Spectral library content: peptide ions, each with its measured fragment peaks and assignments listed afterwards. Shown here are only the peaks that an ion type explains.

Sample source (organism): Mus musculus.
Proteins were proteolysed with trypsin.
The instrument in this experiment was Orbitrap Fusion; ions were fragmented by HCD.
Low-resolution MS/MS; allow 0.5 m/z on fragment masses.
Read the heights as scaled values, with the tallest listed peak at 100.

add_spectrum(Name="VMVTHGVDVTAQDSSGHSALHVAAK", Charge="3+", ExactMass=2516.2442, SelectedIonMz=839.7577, masses=[129.11, 147.08, 203.09, 231.06, 289.19, 388.21, 467.23, 525.41, 568.21, 582.70, 625.38, 640.43, 696.56, 709.46, 730.27, 763.21, 833.97, 966.65, 975.70, 997.06, 1044.10, 1065.70, 1094.83, 1110.65, 1144.30, 1150.86, 1164.69, 1279.67, 1440.69, 1441.69], heights=[37, 30, 24, 31, 32, 17, 16, 18, 23, 21, 20, 19, 71, 39, 50, 82, 97, 23, 100, 29, 56, 38, 47, 13, 36, 15, 18, 13, 16, 18], annotation=["y1-18", "y1", "a2", "b2", "y3", "y4", "y9(2+)", "y5", "b5", "y12(2+)", "b6", "y13(2+)", "y21(3+)", "y7", "y22(3+)", "y23(3+)", "p-18(3+)", "y20-18(2+)", "y20(2+)", "b20(2+)", "y21(2+)", "b21(2+)", "y22(2+)", "b11", "y23(2+)", "b23(2+)", "y12", "y13", "b14", "b14+i"])
Est. probability: 0.99